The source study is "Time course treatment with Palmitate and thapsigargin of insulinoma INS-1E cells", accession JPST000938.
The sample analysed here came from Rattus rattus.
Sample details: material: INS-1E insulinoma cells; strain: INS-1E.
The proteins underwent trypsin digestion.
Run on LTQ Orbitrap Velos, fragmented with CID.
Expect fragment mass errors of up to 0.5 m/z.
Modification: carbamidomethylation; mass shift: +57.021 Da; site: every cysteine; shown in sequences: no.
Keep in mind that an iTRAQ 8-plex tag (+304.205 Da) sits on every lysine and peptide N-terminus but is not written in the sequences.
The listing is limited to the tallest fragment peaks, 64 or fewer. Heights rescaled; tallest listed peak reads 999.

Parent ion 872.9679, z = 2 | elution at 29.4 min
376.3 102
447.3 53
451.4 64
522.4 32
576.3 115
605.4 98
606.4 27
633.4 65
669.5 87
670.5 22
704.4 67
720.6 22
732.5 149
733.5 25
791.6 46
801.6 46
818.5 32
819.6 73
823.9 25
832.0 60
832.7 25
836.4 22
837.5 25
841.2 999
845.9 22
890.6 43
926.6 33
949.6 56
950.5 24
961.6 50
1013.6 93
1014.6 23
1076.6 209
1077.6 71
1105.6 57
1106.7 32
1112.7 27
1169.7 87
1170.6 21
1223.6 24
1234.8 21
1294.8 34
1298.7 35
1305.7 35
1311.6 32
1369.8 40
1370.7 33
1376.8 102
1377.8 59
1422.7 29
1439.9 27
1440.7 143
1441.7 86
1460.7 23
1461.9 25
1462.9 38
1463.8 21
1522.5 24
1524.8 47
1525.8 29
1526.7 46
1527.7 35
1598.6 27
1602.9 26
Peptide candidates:
- AAEGVSAADM(ox)AK (99%)
PTMs: oxidation on M10 | Elemental formula: C59[13C]14H125N19[15N]2O25S | Theoretical neutral mass: 1743.9287 Da | Precursor mass error: -4.2 ppm | Matched intensity: 44% | Bonds covered: 11 of 11 | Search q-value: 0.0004 | Order not fixed by the main ion series: none
Fragment assignments:
- 376.3: b1
- 447.3: b2
- 451.4: y1
- 522.4: y2
- 576.3: b3
- 605.4: a4
- 633.4: b4
- 669.5: y3
- 670.5: y3 13C
- 704.4: a5
- 732.5: b5
- 733.5: b5 13C
- 801.6: b6-H2O
- 819.6: b6
- 837.5: y5-H2O
- 890.6: b7
- 926.6: y6
- 961.6: b8
- 1013.6: y7
- 1014.6: y7 13C
- 1076.6: b9
- 1077.6: b9 13C
- 1112.7: y8
- 1169.7: y9
- 1170.6: y9 13C
- 1223.6: b10
- 1294.8: b11
- 1298.7: y10
- 1369.8: y11
- 1370.7: y11 13C